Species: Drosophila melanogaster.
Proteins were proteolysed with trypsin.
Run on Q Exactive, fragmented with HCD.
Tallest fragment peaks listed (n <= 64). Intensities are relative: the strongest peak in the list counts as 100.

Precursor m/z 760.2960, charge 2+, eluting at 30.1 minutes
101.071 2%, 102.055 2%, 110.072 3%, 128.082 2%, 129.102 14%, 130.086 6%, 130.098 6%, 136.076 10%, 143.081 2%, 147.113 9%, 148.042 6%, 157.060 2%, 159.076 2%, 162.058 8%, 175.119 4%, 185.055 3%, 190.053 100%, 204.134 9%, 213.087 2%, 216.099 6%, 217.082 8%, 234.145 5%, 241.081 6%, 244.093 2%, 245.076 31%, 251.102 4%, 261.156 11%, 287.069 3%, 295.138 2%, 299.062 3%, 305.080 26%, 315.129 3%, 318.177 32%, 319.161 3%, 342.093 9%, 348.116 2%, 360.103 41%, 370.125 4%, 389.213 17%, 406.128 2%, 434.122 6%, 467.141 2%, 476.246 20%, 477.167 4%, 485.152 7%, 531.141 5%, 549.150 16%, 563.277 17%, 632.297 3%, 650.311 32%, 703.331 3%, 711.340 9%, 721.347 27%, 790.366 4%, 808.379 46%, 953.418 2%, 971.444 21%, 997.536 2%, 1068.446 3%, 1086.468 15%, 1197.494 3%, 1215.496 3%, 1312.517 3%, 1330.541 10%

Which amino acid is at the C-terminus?
K, that is, lysine.

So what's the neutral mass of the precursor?
Multiplying (m/z − 1.00728) by 2 gives a neutral mass of 1518.577 Da.

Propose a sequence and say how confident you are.
(ac)-M(ox)DEDYSASSSAGGGK (confidence 0.99)

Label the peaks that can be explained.
immonium E	102.055
y1-H2O+	129.102
y1-NH3+	130.086
immonium Y	136.076
y1+	147.113
int. SA	159.076
a1+	162.058
b1+	190.053
y2+	204.134
int. SAG	216.099
int. DE-CO	217.082
b2-CH4SO+	241.081
int. DE	245.076
int. YS	251.102
y3+	261.156
b2-H2O+	287.069
b2+	305.080
y4+	318.177
int. DED-H2O	342.093
int. DED	360.103
b3-CH4SO+	370.125
y5+	389.213
a3+	406.128
b3+	434.122
y6+	476.246
b4-CH4SO+	485.152
b4-H2O+	531.141
b4+	549.150
y7+	563.277
y8-H2O+	632.297
y8+	650.311
y9-H2O+	703.331
y9+	721.347
y10-H2O+	790.366
y10+	808.379
y11+	971.444
y12+	1086.468
y13-H2O+	1197.494
y14-H2O+	1312.517
y14+	1330.541

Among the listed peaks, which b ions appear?
b1, b2, b3 and b4.

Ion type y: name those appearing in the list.
y1, y2, y3, y4, y5, y6, y7, y8, y9, y10, y11, y12 and y14.

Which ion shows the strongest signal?
The peak at m/z 190.053 comes from b1+, that is, the first residue (M), charge 1+.

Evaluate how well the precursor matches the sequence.
Expected m/z 760.2963; deviation -0.4 ppm.